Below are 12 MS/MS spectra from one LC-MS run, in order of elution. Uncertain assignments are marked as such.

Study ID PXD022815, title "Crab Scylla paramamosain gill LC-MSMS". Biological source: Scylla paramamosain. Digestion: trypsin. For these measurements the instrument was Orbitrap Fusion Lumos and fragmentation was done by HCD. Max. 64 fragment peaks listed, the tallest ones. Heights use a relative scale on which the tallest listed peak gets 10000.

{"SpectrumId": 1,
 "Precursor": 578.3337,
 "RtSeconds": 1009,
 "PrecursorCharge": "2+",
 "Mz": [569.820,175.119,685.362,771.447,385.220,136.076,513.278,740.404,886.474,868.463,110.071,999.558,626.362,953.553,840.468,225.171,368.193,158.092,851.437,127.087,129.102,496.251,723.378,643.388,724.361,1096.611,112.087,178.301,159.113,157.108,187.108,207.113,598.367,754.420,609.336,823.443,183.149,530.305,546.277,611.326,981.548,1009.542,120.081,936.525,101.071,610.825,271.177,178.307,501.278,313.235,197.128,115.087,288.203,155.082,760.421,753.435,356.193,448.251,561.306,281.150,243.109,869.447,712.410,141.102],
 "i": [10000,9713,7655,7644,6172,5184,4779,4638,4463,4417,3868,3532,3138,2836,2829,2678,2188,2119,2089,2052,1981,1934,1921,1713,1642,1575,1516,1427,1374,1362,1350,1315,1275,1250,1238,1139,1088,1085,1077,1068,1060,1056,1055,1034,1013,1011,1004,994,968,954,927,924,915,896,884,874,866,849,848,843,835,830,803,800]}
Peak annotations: 175.119 [y1], 288.203 [y2], 356.193 [b4], 740.404 [b7], 868.463 [b8], 981.548 [b9], 157.108 [y1-H2O], 158.092 [y1-NH3], 271.177 [y2-NH3], 723.378 [b7-NH3], 851.437 [b8-NH3], 101.071 [a2], 712.410 [a7], 840.468 [a8], 953.553 [a9], 569.820 [parent-NH3++], 385.220 [VRE internal], 513.278 [VREQ internal], 112.087 [immonium R-NH3]
Call: GALNVREQLR
Posterior probability: 0.65

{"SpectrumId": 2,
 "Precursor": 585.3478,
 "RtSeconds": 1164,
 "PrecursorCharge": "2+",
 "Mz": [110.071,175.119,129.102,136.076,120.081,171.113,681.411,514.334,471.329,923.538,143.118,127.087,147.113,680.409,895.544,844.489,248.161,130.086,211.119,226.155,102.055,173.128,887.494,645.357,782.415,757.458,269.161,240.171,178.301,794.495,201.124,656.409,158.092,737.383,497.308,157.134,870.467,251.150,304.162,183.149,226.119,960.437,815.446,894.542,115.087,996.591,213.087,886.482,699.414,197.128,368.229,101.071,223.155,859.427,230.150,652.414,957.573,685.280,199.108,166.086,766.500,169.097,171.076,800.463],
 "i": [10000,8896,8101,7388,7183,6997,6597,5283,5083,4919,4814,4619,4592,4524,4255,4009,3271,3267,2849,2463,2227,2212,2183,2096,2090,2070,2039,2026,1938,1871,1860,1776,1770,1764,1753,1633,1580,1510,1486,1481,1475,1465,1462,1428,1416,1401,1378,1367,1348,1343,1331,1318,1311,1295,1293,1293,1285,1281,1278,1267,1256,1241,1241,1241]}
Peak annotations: 147.113 [y1], 248.161 [y2], 680.409 [b6], 129.102 [y1-H2O], 130.086 [y1-NH3], 230.150 [y2-H2O], 211.119 [b2-NH3], 652.414 [a6], 102.055 [immonium E]
Call: ARPIIEIETK
Posterior probability: 0.70

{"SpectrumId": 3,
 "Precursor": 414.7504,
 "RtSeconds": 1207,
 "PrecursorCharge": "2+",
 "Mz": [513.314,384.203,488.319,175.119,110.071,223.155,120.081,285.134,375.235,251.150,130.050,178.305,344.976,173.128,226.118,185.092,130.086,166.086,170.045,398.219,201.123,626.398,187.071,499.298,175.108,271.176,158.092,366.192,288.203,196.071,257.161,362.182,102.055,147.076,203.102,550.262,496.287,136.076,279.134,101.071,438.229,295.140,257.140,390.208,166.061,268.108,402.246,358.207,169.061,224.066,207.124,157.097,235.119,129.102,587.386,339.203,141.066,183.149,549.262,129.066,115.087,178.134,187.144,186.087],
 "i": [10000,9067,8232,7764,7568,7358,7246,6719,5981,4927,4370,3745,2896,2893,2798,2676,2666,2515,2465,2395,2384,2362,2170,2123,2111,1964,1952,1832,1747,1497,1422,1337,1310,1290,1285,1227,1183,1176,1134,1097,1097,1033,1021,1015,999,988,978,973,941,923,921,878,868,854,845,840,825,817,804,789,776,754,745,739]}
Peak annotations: 175.119 [y1], 288.203 [y2], 513.314 [y4], 257.161 [y4++], 626.398 [y5], 203.102 [b2], 158.092 [y1-NH3], 271.176 [y2-NH3], 496.287 [y4-NH3], 185.092 [b2-H2O], 175.108 [a2], 339.203 [LPQ internal], 101.071 [immonium Q]
Call: TTLPQIR
Posterior probability: 0.45

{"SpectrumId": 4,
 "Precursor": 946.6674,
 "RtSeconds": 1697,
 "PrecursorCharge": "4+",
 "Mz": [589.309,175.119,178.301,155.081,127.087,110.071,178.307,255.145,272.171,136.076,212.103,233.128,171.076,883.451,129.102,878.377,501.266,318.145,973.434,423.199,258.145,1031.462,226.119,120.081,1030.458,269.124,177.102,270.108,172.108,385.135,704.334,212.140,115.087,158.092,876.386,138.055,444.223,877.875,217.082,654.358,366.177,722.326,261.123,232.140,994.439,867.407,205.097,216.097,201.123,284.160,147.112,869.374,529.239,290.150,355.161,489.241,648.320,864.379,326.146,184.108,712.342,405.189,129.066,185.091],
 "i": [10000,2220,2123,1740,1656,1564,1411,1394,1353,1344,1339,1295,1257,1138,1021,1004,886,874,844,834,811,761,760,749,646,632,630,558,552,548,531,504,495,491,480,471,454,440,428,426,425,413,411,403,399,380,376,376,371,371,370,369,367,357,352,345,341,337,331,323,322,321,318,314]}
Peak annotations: 175.119 [y1], 272.171 [y2], 589.309 [y5], 704.334 [y6], 876.386 [y8], 973.434 [y9], 1030.458 [y10], 217.082 [b2], 877.875 [b19++], 864.379 [b29+++], 158.092 [y1-NH3], 255.145 [y2-NH3], 127.087 [GP-CO internal], 155.081 [GP internal], 212.103 [GPG internal], 216.097 [NT internal], 233.128 [PY-CO internal], 261.123 [PY internal], 269.124 [GPGG internal], 270.108 [PGD internal], 318.145 [GPY internal], 366.177 [PGGPG internal], 385.135 [PGDD internal], 423.199 [PGGPGG internal], 529.239 [PGGPYG internal], 110.071 [immonium H], 136.076 [immonium Y], 1031.462 [y10 13C]
Call: TDNTNVDHSGPHGPGGPGGPYGPGGPGGPYGPGDDPGYPR
Posterior probability: 0.90
Theoretical neutral mass: 3782.6370 Da; Order taken from the database: T1-D2, N3-G19, P20-P29, G33-D34, P36-Y38

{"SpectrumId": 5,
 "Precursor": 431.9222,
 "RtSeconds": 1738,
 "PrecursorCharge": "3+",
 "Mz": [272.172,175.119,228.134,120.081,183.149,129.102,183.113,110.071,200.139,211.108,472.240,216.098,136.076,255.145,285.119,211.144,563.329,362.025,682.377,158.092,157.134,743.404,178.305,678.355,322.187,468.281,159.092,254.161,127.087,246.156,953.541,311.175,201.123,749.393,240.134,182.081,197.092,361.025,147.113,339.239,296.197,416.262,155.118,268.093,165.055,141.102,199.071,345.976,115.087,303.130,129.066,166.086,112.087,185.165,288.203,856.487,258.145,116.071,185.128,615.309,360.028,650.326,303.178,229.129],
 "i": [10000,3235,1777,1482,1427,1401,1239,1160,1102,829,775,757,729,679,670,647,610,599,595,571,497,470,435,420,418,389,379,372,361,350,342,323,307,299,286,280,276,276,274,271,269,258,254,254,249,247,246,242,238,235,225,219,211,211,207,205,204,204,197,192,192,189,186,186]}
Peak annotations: 175.119 [y1], 272.172 [y2], 615.309 [y5], 743.404 [y6], 856.487 [y7], 953.541 [y8], 228.134 [b2], 158.092 [y1-NH3], 254.161 [y2-H2O], 255.145 [y2-NH3], 211.108 [b2-NH3], 200.139 [a2], 183.149 [IP-CO internal], 211.144 [IP internal], 240.134 [KE-H2O internal], 258.145 [KE internal], 339.239 [PIK internal], 468.281 [PIKE internal], 472.240 [KEVD internal], 682.377 [PIKEVD internal], 112.087 [immonium R-NH3]
Call: LNIPIKEVDPR
Posterior probability: 0.98
Theoretical neutral mass: 1292.7452 Da; Order taken from the database: L1-N2, E7-D9

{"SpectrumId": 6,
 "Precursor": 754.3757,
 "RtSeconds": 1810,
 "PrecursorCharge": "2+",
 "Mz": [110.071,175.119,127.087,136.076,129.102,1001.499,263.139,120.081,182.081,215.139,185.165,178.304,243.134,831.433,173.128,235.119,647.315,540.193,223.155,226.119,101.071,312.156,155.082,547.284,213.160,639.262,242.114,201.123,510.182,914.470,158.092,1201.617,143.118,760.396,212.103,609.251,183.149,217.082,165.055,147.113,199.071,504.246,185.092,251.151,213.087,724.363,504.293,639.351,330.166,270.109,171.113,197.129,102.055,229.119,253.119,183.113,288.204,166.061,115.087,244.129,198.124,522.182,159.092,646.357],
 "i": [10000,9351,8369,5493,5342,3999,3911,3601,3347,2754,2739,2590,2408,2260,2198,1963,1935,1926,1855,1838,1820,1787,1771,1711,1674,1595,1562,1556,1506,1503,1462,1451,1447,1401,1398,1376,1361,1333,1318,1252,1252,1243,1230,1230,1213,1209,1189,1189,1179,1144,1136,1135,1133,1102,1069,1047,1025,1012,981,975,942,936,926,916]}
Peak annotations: 175.119 [y1], 547.284 [y5], 646.357 [y6], 760.396 [y7], 831.433 [y8], 243.134 [b2], 330.166 [b3], 158.092 [y1-NH3], 914.470 [y9-CH4SO], 1001.499 [y10-CH4SO], 1201.617 [y12-CH4SO], 312.156 [b3-H2O], 215.139 [a2], 102.055 [immonium E]
Call: LESLSM[Oxidation]ANVGLSDR
Posterior probability: 0.90
Theoretical neutral mass: 1506.7348 Da; Order taken from the database: L1-E2, L4-M6, G10-D13

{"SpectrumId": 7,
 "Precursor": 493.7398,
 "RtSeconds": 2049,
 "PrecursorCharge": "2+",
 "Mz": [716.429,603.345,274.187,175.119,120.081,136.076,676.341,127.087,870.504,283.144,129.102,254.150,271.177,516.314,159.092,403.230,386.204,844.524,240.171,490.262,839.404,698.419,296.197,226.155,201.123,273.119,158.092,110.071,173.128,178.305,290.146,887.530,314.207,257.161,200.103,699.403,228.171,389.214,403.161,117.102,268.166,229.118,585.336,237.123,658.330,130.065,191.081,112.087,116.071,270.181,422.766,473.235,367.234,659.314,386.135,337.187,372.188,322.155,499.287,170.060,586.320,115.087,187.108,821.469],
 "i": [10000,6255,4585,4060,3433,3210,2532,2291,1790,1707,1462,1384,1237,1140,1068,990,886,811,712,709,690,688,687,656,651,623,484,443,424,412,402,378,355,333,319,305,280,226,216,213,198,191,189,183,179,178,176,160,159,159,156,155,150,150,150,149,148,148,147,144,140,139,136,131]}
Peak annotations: 175.119 [y1], 274.187 [y2], 389.214 [y3], 490.262 [y4], 676.341 [y5], 839.404 [y6], 158.092 [y1-NH3], 257.161 [y2-NH3], 372.188 [y3-NH3], 473.235 [y4-NH3], 237.123 [y4-NH3++], 658.330 [y5-H2O], 659.314 [y5-NH3], 283.144 [a2], 403.161 [WTD internal], 112.087 [immonium R-NH3], 120.081 [immonium F], 136.076 [immonium Y], 159.092 [immonium W]
Call: FYWTDVR
Posterior probability: 0.98
Theoretical neutral mass: 985.4658 Da; Order taken from the database: none

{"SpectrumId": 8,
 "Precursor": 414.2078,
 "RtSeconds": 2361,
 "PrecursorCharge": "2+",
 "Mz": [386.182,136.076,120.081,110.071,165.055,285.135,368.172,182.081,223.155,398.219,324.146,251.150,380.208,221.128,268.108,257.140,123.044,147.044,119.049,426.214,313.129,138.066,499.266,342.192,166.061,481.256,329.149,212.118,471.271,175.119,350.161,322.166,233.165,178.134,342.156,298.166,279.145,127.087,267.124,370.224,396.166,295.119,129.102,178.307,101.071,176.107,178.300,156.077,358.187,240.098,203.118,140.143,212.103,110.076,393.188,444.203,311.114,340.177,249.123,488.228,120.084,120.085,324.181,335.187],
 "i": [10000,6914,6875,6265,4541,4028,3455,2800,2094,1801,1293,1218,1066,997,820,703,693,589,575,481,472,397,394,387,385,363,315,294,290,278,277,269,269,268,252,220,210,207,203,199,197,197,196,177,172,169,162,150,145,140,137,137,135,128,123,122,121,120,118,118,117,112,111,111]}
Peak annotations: no assignments
Call: no reliable match

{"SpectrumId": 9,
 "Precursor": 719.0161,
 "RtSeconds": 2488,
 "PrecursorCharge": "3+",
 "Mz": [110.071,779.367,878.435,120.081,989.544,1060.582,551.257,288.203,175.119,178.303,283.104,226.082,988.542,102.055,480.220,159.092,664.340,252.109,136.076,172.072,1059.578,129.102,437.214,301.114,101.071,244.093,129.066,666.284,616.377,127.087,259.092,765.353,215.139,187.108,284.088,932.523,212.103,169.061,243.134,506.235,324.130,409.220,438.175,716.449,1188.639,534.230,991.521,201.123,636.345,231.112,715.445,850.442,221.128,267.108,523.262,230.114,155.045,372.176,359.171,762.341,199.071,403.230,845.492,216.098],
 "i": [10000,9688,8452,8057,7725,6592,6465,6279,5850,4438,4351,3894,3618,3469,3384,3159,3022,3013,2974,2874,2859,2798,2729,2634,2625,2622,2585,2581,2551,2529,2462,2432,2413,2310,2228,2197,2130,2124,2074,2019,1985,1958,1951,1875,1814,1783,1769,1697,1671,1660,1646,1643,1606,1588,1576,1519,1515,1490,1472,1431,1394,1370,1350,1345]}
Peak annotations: no assignments
Call: unidentified

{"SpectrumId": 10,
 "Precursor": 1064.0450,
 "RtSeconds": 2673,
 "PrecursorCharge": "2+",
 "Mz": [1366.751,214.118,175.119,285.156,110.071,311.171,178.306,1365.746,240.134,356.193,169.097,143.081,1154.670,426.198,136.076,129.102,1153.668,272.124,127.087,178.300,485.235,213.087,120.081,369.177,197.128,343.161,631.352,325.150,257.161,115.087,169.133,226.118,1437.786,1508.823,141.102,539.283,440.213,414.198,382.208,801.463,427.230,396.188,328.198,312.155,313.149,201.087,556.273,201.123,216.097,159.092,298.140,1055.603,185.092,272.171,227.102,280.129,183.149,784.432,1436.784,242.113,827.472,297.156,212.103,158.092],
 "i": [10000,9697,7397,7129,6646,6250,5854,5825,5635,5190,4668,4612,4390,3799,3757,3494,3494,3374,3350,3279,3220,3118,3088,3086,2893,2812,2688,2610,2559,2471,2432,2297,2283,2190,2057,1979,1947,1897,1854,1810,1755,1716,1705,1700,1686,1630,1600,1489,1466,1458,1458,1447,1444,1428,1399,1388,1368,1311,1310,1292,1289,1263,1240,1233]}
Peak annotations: 175.119 [y1], 631.352 [y6], 143.081 [b2], 214.118 [b3], 285.156 [b4], 356.193 [b5], 427.230 [b6], 556.273 [b7], 158.092 [y1-NH3], 827.472 [y8-CH4SO], 1153.668 [y11-CH4SO], 1365.746 [y13-CH4SO], 1436.784 [y14-CH4SO], 115.087 [a2], 257.161 [a4], 328.198 [a5], 216.097 [GAS internal], 240.134 [AAP internal], 272.124 [AAE internal], 312.155 [PDV internal], 343.161 [AAAE internal], 369.177 [EAAP internal], 426.198 [PDVN internal], 539.283 [PDVNI internal], 1154.670 [y11-CH4SO 13C], 1437.786 [y14-CH4SO 13C]
Call: AAAAAAEAAPDVNIIM[Oxidation]GASQLR
Posterior probability: 0.75

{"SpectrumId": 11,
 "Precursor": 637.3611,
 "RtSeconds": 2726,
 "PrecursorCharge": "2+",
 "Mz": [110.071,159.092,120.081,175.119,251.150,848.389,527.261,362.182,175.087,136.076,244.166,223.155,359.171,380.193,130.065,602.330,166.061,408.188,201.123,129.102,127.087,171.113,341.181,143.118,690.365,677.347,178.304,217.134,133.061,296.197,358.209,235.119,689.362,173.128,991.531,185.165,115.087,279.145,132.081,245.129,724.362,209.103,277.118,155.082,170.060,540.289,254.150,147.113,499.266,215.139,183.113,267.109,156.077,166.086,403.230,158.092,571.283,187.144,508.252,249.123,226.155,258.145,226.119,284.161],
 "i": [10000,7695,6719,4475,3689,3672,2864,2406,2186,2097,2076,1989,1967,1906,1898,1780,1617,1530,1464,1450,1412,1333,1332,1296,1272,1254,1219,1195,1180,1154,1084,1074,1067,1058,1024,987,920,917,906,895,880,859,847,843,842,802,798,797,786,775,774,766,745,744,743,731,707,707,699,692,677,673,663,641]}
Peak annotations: 147.113 [y1], 244.166 [y2], 358.209 [y3], 602.330 [y5], 689.362 [y6], 171.113 [b2], 129.102 [y1-H2O], 226.155 [y2-H2O], 341.181 [y3-NH3], 143.118 [a2], 120.081 [immonium F]
Call: LGLSTLSPFNPK
Posterior probability: 0.90
Theoretical neutral mass: 1272.7078 Da; Order taken from the database: L1-G2, L3-L6, P8-F9

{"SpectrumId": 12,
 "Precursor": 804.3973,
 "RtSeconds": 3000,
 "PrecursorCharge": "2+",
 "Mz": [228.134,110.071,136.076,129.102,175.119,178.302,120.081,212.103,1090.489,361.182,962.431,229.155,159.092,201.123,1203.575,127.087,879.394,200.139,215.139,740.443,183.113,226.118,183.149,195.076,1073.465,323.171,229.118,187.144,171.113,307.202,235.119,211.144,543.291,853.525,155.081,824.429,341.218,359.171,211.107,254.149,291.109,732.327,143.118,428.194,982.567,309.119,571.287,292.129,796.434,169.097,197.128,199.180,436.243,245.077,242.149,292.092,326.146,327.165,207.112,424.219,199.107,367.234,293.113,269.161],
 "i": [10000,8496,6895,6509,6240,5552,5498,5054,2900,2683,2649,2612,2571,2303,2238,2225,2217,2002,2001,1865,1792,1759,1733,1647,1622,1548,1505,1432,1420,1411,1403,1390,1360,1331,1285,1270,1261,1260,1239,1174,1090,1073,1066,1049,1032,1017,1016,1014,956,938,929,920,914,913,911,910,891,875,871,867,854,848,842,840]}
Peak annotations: 175.119 [y1], 361.182 [y3], 732.327 [y6], 879.394 [y7], 228.134 [b2], 341.218 [b3], 962.431 [y8-CH4SO], 1090.489 [y9-CH4SO], 1203.575 [y10-CH4SO], 211.107 [b2-NH3], 200.139 [a2], 120.081 [immonium F]
Call: LNILQM[Oxidation]FQQDADR
Posterior probability: 0.75